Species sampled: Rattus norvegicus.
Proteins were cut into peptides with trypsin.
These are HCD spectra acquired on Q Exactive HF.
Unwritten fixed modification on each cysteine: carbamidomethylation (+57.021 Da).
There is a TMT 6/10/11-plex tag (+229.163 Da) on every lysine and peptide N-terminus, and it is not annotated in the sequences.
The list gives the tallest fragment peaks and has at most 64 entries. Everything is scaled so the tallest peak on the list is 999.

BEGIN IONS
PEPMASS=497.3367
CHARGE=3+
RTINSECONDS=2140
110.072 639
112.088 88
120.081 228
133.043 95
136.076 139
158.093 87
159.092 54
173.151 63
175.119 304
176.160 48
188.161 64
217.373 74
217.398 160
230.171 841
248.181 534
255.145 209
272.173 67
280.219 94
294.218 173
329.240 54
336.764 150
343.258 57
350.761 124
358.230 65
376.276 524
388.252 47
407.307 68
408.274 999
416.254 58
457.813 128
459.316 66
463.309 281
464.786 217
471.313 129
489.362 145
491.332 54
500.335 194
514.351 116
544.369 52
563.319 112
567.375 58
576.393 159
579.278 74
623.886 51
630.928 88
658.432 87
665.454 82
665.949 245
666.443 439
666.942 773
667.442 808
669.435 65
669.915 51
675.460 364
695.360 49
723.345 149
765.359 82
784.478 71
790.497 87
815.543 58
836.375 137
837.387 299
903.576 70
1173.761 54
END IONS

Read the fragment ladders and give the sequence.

The precursor sits at m/z 497.3367 with charge 3+, so the neutral mass is 1488.988 Da.

From a start of water plus a proton (19.018), the y ions read from the C-terminal end:
y1 376.276: +357.258 = K(+229.16)
y2 463.309: +87.033 = S
y3 576.393: +113.084 = L/I
y4 675.460: +99.067 = V
y5 790.497: +115.037 = D
y6 903.576: +113.079 = L/I
What remains between the final y ion and the whole peptide (MH+)? 586.42 = K(+229.16) with the terminal +229.16

The peptide in the match is KLDVLSK, at 1488.985 Da by calculation. Note that the steps do not separate L from I.

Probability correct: 99%
Fragment ions:
- whole tag, 230.17
- b(1)^2+, 294.22
- b(2)^2+, 350.76
- y(1), 376.28
- b(3)^2+, 408.27
- b(4)^2+, 457.81
- y(2), 463.31
- parent-18^3+, 491.33
- b(5)^2+, 514.35
- y(3), 576.39
- y(4)-17, 658.43
- y(4), 675.46
- y(5), 790.50
- b(3), 815.54
- y(6), 903.58